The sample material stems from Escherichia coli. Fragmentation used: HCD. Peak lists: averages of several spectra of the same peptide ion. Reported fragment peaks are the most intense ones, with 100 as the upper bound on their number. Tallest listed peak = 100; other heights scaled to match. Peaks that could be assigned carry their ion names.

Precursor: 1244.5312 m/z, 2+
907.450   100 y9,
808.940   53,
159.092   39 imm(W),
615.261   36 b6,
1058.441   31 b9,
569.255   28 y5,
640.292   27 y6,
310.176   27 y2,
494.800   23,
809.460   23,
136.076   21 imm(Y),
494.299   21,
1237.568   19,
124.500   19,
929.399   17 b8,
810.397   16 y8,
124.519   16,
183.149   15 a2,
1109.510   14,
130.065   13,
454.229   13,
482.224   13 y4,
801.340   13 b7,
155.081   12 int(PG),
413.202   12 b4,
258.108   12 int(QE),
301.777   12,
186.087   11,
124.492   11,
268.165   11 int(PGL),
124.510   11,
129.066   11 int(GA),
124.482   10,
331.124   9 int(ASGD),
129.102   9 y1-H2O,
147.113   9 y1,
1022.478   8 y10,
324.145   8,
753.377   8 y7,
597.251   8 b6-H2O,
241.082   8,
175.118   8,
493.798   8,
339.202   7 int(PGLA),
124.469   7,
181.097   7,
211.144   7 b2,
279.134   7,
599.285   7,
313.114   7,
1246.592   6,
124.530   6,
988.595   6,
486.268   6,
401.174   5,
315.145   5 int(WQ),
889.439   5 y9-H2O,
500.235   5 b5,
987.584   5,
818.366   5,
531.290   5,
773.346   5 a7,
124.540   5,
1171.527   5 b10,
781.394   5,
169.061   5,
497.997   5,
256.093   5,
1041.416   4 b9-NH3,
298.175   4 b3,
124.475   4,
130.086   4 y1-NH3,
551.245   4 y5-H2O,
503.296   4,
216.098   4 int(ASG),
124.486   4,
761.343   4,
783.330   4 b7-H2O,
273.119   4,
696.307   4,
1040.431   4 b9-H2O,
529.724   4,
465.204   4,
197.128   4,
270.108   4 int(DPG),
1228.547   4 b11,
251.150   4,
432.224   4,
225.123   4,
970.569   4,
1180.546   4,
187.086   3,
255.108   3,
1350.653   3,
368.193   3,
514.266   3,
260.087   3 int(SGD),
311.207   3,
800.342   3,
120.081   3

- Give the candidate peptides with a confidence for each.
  {"PLSDSDWQELGAS(ph)DPGLASGDYK": "very strong, 99%"}

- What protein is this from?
  Outer membrane protein assembly factor BamC (bamC, P0A903), residues 282 to 304.

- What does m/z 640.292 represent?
  m/z 640.292 is due to y6, that is, the last 6 residues (ASGDYK), charge 1+.

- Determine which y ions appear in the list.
  y1, y2, y4, y5, y6, y7, y8, y9 and y10.

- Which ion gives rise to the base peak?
  m/z 907.450, ion y9, the last 9 residues (PGLASGDYK), charge 1+.